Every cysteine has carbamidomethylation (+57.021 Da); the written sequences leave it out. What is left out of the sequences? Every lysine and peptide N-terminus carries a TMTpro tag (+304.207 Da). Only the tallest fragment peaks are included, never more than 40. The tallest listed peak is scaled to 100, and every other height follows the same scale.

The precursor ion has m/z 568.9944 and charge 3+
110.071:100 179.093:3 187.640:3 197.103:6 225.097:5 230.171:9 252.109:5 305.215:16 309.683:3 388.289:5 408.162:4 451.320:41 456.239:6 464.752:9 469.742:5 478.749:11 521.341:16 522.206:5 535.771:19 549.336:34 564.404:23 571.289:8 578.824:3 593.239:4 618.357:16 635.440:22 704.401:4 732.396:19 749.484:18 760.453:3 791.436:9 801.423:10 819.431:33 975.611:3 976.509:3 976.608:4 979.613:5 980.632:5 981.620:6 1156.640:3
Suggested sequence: PFS[Dehydrated]NSHNALK
Reliability: 90%
Molecular formula: C65[13C]14H123N17[15N]4O20
Monoisotopic mass: 1703.9604 Da
Mass error: +0.5 ppm
Protein match: Creatine kinase B-type (CKB, P12277)
Residues: 2-11
Observed mass: 1703.961 Da
Fragment annotation:
110.071 100 Imm-H
179.093 3 none
187.640 3 none
197.103 6 internal SH-28
225.097 5 internal SH
230.171 9 none
252.109 5 internal HN
305.215 16 intact tag
309.683 3 none
388.289 5 none
408.162 4 internal S[Dehydrated]NSH
451.320 41 y1
456.239 6 none
464.752 9 none
469.742 5 b6-18^2+
478.749 11 b6^2+
521.341 16 a2
522.206 5 none
535.771 19 b7^2+
549.336 34 b2
564.404 23 y2
571.289 8 b8^2+
578.824 3 y8^2+
593.239 4 none
618.357 16 b3
635.440 22 y3
704.401 4 a4
732.396 19 b4
749.484 18 y4
760.453 3 none
791.436 9 a5
801.423 10 b5-18
819.431 33 b5
975.611 3 none
976.509 3 none
976.608 4 none
979.613 5 none
980.632 5 none
981.620 6 none
1156.640 3 y8

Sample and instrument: The material is from Homo sapiens. Proteins were subjected to digestion with trypsin. MS2 fragmentation method: HCD.